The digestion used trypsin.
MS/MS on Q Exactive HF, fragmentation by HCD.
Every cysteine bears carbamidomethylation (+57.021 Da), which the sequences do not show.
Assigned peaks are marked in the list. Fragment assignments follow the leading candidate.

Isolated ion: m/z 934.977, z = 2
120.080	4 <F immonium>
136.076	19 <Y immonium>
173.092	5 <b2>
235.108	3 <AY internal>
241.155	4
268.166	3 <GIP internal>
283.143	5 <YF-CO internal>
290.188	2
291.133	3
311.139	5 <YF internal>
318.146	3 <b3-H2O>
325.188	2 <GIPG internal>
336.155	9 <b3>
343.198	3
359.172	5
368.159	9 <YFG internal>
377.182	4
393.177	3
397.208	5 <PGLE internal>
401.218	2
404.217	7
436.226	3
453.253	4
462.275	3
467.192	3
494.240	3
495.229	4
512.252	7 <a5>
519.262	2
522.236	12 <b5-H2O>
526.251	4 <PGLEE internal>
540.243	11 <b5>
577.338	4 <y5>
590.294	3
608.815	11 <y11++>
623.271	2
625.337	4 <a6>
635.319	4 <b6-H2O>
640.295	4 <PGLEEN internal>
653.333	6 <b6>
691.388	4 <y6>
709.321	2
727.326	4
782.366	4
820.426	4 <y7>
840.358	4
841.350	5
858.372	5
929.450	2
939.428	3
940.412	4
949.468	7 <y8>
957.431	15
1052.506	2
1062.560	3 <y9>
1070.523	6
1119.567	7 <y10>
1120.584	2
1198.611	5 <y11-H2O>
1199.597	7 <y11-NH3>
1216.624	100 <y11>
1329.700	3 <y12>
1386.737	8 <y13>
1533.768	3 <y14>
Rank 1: TAYFGIPGLEENSMVLK
Certainty: firm, 99%
Competing matches: none
Modifications: none; Formula: C85H133N19O26S; Calculated mass: 1867.9390 Da; Share of listed intensity explained: 71%; Bonds covered: 11 of 16; Neutral mass: 1867.939 Da